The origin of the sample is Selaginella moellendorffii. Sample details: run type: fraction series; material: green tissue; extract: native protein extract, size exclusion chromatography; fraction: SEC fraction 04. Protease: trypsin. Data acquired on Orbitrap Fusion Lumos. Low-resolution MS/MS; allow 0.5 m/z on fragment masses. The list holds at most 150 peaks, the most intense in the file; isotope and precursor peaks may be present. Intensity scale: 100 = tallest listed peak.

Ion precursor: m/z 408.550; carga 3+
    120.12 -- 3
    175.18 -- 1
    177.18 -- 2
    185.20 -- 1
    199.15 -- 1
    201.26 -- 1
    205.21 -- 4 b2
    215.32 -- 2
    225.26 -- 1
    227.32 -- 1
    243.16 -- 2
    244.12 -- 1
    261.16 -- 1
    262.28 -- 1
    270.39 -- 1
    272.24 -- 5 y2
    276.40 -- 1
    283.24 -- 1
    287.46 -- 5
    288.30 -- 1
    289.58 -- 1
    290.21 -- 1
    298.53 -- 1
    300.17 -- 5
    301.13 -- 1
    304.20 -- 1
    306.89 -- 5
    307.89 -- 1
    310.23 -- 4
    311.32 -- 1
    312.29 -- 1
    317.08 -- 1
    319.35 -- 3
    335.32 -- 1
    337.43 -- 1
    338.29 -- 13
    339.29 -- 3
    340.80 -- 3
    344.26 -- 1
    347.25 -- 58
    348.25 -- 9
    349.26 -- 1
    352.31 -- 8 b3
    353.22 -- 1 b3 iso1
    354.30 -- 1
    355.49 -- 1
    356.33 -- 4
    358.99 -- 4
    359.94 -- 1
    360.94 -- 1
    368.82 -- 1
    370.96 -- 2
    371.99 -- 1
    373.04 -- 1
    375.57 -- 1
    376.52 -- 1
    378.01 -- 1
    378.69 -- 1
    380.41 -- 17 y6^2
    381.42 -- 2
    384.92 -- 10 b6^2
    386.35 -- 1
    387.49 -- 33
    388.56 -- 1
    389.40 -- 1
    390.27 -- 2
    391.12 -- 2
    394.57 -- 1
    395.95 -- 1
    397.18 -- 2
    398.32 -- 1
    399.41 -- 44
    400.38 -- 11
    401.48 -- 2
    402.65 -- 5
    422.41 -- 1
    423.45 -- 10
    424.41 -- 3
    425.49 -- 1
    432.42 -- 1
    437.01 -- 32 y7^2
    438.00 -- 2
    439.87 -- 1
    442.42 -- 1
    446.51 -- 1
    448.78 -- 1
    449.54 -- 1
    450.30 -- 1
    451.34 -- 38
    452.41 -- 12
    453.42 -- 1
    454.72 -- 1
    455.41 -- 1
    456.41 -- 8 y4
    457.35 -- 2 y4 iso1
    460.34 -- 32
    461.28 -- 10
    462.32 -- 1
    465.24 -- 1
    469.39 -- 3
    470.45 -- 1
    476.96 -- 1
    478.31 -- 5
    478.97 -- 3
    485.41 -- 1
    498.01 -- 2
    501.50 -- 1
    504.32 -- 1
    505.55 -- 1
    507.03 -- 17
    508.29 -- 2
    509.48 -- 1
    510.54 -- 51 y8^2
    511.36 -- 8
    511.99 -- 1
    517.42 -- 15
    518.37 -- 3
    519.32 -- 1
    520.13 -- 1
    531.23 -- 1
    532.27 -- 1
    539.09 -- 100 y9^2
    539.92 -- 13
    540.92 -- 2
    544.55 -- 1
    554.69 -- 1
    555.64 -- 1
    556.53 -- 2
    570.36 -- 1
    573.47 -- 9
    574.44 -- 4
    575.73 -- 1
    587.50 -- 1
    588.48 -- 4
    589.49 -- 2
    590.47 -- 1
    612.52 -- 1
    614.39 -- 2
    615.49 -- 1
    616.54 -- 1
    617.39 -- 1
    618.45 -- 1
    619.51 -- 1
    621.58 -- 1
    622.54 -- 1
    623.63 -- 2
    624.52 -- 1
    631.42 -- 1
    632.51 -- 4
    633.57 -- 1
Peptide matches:
- FGM[+15.9949]IFRPSPR: confident, 99%
Chemical formula: C56H86N16O13S
Matched intensity: 31%
Cleavages seen: 6 of 9
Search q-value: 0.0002
From protein: NADH:ubiquinone oxidoreductase-like 20kDa subunit domain-containing protein (SELMODRAFT_156186, D8QPW6)
Residues: 93-102
Observed mass: 1222.628 Da
Order not shown by the fragments: F5-R6, P7-S8, P9-R10